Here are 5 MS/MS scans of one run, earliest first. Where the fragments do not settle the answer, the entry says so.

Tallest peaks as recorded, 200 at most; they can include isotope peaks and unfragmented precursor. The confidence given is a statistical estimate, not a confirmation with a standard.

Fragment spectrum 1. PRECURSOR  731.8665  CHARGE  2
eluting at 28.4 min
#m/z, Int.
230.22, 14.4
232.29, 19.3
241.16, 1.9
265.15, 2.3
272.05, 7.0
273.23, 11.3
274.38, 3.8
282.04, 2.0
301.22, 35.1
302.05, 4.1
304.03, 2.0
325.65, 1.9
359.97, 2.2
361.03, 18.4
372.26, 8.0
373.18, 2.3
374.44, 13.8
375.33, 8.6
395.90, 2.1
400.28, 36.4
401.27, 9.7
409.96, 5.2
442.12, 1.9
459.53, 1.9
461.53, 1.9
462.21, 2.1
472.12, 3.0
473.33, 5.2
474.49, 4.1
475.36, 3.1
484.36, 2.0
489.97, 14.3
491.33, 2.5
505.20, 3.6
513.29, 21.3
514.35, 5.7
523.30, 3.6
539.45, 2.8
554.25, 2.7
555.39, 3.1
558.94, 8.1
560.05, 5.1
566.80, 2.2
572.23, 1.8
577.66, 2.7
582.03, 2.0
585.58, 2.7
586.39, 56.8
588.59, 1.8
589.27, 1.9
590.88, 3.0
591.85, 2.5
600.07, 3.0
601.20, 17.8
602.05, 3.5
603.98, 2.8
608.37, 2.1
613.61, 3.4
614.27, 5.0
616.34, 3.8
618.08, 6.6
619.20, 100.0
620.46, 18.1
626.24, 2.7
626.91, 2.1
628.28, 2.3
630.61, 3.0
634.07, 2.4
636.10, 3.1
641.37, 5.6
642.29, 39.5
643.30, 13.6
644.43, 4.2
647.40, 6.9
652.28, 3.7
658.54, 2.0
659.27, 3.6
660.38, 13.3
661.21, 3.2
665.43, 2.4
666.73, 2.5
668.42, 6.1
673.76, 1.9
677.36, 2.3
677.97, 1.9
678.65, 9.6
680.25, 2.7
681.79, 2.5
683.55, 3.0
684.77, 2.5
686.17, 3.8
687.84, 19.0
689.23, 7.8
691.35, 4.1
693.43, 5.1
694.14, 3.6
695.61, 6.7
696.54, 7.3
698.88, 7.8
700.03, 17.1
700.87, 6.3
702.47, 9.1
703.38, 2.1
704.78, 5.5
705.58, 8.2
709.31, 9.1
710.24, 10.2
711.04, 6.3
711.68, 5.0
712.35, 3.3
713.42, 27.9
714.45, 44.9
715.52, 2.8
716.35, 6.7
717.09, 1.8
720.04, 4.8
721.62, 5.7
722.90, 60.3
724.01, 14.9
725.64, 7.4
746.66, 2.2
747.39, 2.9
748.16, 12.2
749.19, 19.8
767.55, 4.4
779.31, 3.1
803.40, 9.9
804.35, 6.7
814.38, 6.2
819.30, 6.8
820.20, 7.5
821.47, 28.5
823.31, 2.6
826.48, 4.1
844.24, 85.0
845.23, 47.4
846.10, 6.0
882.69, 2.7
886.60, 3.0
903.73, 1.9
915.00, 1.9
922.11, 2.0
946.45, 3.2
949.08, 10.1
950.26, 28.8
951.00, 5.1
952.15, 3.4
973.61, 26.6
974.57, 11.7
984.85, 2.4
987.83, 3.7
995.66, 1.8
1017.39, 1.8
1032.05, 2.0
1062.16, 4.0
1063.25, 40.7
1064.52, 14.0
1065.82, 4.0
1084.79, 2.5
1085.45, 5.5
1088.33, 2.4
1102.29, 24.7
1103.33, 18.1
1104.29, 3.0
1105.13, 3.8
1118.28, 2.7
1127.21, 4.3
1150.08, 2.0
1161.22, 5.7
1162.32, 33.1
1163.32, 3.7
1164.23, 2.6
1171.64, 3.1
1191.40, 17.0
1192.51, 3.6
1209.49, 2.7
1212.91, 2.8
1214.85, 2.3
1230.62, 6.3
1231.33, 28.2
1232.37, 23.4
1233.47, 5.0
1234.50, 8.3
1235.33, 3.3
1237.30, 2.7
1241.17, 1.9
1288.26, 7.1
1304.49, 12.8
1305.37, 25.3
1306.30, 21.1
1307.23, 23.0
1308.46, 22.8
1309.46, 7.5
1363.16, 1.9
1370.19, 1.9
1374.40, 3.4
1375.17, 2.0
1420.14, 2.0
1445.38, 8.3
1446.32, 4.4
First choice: [+229.1629]-AVIESDEEQ[+0.9840]GR (confident)
Formula: C57[13C]4H100N15[15N]O25
Interpreted peaks:
y5 619.20
b6 844.24
p-H2O++ 722.90
b6 isotope 845.23
y9 1063.25
b4 642.29
b2 400.28
b1 301.22
y10 1162.32
y8 950.26
y7 821.47
b9 1231.33
b7 973.61
b8 1102.29
b9 isotope 1232.37
b3 513.29
y2 232.29
y3 361.03
b8 isotope 1103.33
y5-H2O 601.20
y4 489.97
b4 isotope 643.30
b7 isotope 974.57
a1 273.23
b2 isotope 401.27
a2 372.26
b3 isotope 514.35
y10 isotope 1163.32
y5-H2O isotope 602.05

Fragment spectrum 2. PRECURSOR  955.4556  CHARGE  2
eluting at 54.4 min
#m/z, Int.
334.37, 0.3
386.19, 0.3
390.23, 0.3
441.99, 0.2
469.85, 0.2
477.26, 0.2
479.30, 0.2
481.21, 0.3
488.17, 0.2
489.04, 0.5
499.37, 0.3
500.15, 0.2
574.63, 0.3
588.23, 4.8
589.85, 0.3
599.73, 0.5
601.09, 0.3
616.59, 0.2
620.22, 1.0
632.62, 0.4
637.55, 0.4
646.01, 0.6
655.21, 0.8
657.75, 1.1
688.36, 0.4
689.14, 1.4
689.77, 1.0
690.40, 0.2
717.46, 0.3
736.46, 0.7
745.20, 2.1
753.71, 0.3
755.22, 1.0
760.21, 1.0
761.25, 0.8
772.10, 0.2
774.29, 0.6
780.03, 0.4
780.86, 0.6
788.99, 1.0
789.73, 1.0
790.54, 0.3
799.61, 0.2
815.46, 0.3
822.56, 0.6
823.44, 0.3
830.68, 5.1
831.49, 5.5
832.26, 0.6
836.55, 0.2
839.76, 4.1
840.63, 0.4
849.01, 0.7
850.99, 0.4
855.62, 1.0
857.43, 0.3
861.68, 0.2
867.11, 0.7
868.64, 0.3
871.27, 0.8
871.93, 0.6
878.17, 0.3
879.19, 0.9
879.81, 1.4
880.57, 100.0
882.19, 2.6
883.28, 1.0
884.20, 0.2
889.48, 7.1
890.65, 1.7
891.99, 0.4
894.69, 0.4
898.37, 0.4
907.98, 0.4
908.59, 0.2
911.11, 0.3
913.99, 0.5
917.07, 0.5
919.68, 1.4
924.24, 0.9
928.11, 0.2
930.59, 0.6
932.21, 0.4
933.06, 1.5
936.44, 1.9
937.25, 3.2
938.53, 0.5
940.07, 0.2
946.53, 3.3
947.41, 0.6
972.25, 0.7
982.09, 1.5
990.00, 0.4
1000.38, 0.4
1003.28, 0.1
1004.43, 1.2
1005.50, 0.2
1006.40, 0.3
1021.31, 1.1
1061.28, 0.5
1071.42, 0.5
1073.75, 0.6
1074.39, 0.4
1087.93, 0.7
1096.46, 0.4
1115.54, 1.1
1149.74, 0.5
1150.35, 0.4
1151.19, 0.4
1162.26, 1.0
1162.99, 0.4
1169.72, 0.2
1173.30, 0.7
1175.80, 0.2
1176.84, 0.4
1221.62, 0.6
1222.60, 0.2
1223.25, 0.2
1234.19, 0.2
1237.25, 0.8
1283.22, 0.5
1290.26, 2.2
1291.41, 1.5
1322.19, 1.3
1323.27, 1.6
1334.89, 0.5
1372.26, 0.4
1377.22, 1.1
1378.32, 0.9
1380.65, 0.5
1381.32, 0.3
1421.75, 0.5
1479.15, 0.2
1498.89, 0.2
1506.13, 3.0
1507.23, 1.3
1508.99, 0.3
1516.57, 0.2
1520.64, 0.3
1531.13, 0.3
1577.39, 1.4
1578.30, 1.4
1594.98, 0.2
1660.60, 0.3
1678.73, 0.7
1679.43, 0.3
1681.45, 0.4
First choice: [+229.1629]-C[+57.0215]VVTAEDGTQSEATVN (fairly confident)
Formula: C74[13C]4H129N20[15N]O32S
Interpreted peaks:
b3 588.23
b10 1290.26
b10 isotope 1291.41

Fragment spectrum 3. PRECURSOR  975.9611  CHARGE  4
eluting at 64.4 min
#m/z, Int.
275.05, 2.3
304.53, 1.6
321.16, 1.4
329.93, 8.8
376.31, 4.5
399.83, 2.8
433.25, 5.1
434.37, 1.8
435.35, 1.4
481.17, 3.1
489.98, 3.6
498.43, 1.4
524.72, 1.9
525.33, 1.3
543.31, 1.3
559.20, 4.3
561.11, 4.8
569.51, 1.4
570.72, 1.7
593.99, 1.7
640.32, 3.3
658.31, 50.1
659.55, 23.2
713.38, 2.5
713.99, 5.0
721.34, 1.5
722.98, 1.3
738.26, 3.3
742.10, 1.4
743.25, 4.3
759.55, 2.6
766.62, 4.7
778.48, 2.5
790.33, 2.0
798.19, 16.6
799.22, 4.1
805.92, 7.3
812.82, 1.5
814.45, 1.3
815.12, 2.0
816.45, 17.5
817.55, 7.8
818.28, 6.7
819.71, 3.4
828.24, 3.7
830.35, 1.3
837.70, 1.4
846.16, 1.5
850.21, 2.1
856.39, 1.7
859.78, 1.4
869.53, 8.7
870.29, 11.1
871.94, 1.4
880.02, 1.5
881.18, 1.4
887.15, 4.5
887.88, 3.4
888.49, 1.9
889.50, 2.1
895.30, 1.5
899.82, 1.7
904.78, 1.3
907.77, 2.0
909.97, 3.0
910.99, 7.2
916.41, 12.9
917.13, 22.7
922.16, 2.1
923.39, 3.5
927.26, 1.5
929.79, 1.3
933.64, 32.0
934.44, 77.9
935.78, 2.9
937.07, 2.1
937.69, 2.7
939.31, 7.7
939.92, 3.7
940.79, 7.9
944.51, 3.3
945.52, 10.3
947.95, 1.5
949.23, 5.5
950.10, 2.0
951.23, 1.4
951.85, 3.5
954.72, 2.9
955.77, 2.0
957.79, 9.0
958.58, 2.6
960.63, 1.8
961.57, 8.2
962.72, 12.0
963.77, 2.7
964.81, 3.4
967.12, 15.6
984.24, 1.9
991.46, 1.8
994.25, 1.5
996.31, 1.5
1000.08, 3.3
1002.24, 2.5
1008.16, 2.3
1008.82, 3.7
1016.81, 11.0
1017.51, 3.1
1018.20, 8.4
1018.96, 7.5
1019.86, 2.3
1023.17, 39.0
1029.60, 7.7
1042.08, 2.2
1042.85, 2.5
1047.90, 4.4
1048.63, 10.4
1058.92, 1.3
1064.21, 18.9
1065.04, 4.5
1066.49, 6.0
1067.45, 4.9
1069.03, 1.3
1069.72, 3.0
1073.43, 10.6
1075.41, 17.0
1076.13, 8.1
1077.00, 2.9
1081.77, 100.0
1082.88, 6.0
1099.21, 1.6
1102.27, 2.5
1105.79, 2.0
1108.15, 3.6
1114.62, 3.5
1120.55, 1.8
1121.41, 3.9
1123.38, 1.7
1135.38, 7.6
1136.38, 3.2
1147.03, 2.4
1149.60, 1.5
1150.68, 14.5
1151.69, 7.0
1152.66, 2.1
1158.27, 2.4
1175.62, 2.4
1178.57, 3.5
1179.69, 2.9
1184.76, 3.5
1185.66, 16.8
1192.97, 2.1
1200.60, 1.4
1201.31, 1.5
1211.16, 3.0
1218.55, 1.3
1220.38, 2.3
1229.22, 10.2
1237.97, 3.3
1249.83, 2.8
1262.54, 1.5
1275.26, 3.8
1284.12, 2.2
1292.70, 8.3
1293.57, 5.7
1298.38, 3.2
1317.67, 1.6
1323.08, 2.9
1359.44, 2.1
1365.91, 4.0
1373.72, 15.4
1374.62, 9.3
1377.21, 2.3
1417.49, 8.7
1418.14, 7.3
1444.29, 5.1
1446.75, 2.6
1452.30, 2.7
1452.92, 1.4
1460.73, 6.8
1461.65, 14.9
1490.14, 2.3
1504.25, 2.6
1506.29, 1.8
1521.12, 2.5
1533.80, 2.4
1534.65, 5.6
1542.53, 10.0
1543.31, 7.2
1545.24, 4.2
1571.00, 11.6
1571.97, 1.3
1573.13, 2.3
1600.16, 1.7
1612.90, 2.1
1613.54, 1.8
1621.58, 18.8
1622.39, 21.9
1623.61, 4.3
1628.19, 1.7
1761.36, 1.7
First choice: [+229.1629]-ASYSSGYQSHQ[+0.9840]GQQQPYNQSQYSSYGTPQGK[+229.1629] (doubtful); [+229.1629]-ASYSSGYQSHQGQQ[+0.9840]QPYNQSQYSSYGTPQGK[+229.1629] (doubtful); [+229.1629]-ASYSSGYQSHQGQQQ[+0.9840]PYNQSQYSSYGTPQGK[+229.1629] (doubtful); [+229.1629]-ASYSSGYQSHQGQQQPYN[+0.9840]QSQYSSYGTPQGK[+229.1629] (doubtful)
Interpreted peaks (best match):
y17++ 1081.77
b15++ 934.44
y4 658.31
b27++ 1622.39
b17++ 1064.21
y6 816.45
b19++ 1185.66
b24++ 1461.65
b14++ 870.29
b8 1073.43
y8-H2O 1048.63
b7 945.52
b20++ or y20-H2O++ 1229.22
y4++ 329.93
y7-H2O 961.57
y6 isotope 817.55
y8 1066.49
y2 433.25
y8 isotope 1067.45
y1 376.31
y16++ 1017.51
y2 isotope 434.37

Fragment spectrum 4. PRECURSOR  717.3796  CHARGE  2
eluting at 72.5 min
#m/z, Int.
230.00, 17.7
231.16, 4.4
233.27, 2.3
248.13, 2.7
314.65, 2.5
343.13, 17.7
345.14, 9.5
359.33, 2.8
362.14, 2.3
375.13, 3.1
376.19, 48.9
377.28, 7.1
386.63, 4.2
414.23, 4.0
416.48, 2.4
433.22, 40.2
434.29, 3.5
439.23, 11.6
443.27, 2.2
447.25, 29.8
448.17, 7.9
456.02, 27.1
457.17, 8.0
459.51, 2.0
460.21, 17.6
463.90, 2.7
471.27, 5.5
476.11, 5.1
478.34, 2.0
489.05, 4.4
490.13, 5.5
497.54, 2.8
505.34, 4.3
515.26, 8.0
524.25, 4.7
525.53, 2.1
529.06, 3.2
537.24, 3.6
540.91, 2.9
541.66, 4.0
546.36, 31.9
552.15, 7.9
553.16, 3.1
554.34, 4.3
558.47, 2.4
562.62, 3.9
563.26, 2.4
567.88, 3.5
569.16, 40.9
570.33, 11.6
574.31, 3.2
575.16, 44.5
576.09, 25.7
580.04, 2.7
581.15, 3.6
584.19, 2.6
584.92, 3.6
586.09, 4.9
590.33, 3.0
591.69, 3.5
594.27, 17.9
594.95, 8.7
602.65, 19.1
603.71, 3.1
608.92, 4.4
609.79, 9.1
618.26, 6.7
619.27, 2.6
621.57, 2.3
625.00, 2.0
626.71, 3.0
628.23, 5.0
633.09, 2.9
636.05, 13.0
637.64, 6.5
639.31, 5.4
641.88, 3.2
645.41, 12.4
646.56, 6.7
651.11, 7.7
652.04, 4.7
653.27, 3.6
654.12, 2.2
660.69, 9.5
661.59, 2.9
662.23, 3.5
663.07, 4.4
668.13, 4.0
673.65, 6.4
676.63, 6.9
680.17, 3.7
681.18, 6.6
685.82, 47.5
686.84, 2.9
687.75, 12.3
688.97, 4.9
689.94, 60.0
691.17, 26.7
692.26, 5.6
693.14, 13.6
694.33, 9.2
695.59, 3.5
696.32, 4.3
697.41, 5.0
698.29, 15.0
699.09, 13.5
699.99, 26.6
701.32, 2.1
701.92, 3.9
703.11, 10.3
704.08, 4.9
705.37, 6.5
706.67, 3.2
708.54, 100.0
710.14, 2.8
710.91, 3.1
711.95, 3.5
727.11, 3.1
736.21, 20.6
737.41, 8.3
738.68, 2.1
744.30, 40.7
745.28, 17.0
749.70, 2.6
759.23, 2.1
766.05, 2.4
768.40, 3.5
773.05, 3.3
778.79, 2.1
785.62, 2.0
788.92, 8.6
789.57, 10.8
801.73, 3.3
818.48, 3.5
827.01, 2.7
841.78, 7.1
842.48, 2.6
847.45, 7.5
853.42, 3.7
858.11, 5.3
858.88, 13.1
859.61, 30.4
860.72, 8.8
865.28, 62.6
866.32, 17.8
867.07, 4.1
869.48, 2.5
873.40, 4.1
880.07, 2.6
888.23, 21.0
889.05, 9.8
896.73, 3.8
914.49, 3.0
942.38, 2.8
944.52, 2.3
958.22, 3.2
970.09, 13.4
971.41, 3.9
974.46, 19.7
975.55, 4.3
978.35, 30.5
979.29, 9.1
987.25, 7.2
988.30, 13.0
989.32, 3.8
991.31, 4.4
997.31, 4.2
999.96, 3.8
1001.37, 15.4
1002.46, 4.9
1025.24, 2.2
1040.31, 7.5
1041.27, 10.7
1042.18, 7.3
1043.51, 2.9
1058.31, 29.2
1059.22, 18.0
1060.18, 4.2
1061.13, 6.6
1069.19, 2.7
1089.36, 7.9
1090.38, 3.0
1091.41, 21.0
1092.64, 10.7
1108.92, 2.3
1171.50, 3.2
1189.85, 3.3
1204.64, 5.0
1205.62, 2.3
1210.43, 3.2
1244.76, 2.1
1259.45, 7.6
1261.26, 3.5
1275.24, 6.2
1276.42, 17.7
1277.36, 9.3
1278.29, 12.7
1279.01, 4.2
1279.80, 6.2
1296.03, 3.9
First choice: DNILIEC[+57.0215]EAK[+229.1629] (confident)
Formula: C58[13C]4H105N14[15N]O21S
Interpreted peaks:
p-H2O++ 708.54
y5 865.28
y1 376.19
b5 569.16
y5++ 433.22
y7++ 546.36
y6 978.35
y2 447.25
b9 1058.31
b4 456.02
y7 1091.41
y4 736.21
y8++ 602.65
b9 isotope 1059.22
y5 isotope 866.32
b2 230.00
b3 343.13
b6 698.29
b5 isotope 570.33
b9-NH3 1041.27
y6 isotope 979.29
b4 isotope 457.17
y2 isotope 448.17
b5-NH3 552.15
b9-H2O 1040.31
b9-NH3 isotope 1042.18
b8 987.25
y1 isotope 377.28
b6-NH3 681.18
b6-H2O 680.17
b5-NH3 isotope 553.16

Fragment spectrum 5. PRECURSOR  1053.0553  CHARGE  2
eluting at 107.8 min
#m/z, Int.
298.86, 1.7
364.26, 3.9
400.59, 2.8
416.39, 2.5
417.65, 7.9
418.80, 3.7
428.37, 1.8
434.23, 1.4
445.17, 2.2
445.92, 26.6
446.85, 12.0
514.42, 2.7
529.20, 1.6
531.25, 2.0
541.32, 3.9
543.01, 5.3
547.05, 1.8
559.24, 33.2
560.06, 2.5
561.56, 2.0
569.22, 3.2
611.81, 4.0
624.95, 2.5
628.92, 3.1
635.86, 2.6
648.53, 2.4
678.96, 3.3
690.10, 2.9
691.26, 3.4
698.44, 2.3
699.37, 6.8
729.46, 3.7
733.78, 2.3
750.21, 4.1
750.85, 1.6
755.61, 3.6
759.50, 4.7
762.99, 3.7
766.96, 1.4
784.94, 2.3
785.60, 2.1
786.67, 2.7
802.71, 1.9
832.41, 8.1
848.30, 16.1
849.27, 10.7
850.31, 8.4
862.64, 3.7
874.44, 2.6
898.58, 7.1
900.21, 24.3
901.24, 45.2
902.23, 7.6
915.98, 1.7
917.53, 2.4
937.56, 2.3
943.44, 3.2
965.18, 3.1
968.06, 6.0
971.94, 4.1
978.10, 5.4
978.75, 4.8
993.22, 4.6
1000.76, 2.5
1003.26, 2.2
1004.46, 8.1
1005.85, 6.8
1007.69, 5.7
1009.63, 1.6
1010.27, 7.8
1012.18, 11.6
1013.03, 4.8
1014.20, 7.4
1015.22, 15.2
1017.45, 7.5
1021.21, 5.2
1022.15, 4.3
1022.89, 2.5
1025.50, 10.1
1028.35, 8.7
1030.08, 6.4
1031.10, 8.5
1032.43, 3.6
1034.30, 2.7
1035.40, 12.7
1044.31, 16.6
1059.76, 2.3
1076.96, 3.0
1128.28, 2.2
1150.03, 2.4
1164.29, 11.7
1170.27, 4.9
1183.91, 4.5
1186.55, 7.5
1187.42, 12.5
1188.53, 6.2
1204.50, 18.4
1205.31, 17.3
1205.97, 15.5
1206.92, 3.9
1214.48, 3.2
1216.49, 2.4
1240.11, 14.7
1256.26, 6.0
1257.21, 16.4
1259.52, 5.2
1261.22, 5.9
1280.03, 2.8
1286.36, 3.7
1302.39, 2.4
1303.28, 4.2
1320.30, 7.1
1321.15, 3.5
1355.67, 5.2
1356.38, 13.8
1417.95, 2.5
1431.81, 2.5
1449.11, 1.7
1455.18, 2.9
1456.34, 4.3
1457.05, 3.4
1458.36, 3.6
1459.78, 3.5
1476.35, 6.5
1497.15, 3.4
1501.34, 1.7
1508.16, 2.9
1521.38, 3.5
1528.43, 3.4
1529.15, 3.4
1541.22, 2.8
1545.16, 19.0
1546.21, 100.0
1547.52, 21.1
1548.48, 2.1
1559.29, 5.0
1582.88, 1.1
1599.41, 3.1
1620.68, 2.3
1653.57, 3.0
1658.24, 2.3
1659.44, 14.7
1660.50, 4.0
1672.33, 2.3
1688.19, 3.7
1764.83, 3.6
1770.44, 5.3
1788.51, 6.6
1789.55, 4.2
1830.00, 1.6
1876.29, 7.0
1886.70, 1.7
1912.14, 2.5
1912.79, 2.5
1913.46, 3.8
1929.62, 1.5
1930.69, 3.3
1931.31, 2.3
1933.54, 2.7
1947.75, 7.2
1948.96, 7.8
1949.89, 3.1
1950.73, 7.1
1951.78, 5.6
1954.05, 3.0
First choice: [+229.1629]-SELPEDQVEVTTLASTR picked at isotope +1 (doubtful)
Interpreted peaks:
b3 559.24
b2 445.92
b6 900.21
y11 1204.50
y11 isotope 1205.31
p-NH3++ 1044.31
y8 848.30
y11-NH3 1187.42
y8 isotope 849.27
b7 1028.35
b7-H2O 1010.27
y11-H2O 1186.55
y11-NH3 isotope 1188.53
b10 1355.67
b3 isotope 560.06
b16-NH3 1912.79
a3 531.25
y5-H2O 529.20

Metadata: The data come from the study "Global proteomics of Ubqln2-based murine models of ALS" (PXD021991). Species listed for the study: Homo sapiens and Mus musculus. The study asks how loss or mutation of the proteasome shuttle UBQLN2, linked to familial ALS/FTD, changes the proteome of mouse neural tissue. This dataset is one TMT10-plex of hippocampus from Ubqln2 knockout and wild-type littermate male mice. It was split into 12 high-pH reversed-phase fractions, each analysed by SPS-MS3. Experimental condition: material: hippocampus; tmt channels: Ubqln2 knockout and wild type littermates mixed; method: TMT10-plex SPS-MS3, Orbitrap Fusion; fraction: 5. The protease here was trypsin. Fragmented using CID. Low-resolution MS/MS; allow 0.5 m/z on fragment masses.